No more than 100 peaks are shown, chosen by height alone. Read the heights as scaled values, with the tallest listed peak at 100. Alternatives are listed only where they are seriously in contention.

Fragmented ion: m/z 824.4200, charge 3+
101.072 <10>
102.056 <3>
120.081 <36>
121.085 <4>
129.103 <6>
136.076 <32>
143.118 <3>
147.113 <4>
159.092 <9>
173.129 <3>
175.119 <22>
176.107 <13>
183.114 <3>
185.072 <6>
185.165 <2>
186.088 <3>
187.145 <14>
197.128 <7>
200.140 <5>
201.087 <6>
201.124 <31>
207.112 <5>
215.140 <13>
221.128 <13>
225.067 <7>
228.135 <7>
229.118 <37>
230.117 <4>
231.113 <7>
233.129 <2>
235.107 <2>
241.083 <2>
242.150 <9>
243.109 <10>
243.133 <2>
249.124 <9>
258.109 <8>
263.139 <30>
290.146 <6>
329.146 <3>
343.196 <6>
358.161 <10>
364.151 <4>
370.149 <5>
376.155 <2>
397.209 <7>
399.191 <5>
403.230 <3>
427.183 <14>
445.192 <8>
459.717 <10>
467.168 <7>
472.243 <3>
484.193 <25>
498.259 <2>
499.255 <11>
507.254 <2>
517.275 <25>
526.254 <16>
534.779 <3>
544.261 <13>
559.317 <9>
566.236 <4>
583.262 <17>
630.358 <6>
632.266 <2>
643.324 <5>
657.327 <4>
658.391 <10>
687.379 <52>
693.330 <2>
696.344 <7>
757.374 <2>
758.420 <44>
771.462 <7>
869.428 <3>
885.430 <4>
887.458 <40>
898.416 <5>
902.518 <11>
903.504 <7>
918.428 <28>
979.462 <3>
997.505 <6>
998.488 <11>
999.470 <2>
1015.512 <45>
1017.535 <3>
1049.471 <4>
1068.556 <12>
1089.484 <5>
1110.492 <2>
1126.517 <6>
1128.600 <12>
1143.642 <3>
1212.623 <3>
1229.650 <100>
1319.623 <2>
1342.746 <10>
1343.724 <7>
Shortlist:
- VEESVVNQGWITLQEAGINLDR with an M+1 precursor (prob. 90%)
PTMs: none
Molecular formula: C107H172N30O37
Explained intensity: 58%
Observed mass: 2470.238 Da (M+1 peak)
Assignments: {"101.072": "imm Q", "102.056": "imm E", "159.092": "imm W", "175.119": "y1", "186.088": "internal-QG", "187.145": "internal-IT-28", "197.128": "internal-IT-18", "200.140": "internal-IN-28", "201.087": "internal-EA", "201.124": "a2", "215.140": "internal-IT", "228.135": "internal-IN", "229.118": "b2", "242.150": "internal-LQ", "243.109": "internal-NQ", "258.109": "internal-QE", "290.146": "y2", "329.146": "internal-QEA", "343.196": "internal-TLQ", "358.161": "b3", "403.230": "y3", "427.183": "b4-18", "445.192": "b4", "472.243": "internal-TLQE", "517.275": "y4", "526.254": "b5-18", "544.261": "b5", "630.358": "y5", "643.324": "b6", "687.379": "y6", "757.374": "b7", "758.420": "y7", "885.430": "b8", "887.458": "y8", "997.505": "y9-18", "998.488": "y9-17", "1015.512": "y9", "1128.600": "y10", "1212.623": "y11-17", "1229.650": "y11"}

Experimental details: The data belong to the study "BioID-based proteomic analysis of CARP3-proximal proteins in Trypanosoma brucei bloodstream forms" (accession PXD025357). Derived from Trypanosoma brucei. The sample: material: cells; time: bloodstream form. Peptides were generated by digestion with trypsin. Which instrument? Q Exactive. The software merged each recognised isotope cluster into one peak at charge 1.